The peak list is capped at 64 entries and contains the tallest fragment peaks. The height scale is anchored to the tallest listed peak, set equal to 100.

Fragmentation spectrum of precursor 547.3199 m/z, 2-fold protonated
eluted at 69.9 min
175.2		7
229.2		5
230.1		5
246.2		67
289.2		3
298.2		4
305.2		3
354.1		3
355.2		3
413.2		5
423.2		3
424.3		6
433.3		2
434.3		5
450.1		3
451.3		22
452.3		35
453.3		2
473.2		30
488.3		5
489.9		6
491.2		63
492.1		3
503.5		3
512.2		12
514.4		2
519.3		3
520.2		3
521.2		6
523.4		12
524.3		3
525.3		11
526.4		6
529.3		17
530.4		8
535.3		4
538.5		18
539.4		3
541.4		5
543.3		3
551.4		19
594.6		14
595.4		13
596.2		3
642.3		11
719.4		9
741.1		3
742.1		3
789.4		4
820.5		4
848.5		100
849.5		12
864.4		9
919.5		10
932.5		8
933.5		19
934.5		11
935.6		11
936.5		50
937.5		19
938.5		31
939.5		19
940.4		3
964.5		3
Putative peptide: (+304.21)-FVPAEAR, probability 90%
PTMs: a TMTpro tag on the N-terminus | Calculated monoisotopic mass: 1092.6252 Da | Error: +0.0 ppm | Bonds covered: 5 of 6 | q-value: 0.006 | Protein match: Large subunit GTPase 1 homolog (LSG1, Q9H089) | Species: Homo sapiens | Residues whose order the peaks leave open: P3-A4
Assigned peaks:
- y_1, 175.2
- y_2, 246.2
- y_5, 543.3
- y_6, 642.3
- b_1, 452.3
- b_2, 551.4
- b_4, 719.4
- b_5, 848.5
- b_6, 919.5
- y_2-NH3, 229.2
- y_5-H2O, 525.3
- a_1, 424.3
- a_2, 523.4
- a_5, 820.5
- precursor-H2O^2+, 538.5
- b_1 isotope, 453.3
- b_5 isotope, 849.5

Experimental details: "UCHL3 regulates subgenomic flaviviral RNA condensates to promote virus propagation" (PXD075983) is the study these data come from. The sample is from Homo sapiens. Biotin-labelled proteins captured on streptavidin magnetic beads, eluted by boiling, digested, TMT labelled, peptides fractionated; LC-MS/MS on Q Exactive Orbitrap. The sample: strain: HEK293; material: streptavidin pulldown of cell lysate; extract: biotinylated proteins (BASU proximity labelling, streptavidin enrichment); mixed conditions: ZIKV sfRNA-BoxB or control RNA motif, Zika virus or mock infection. Digestion enzyme: trypsin. Setup: Q Exactive HF, CID. Fragment masses are of low resolution, good to about 0.5 m/z.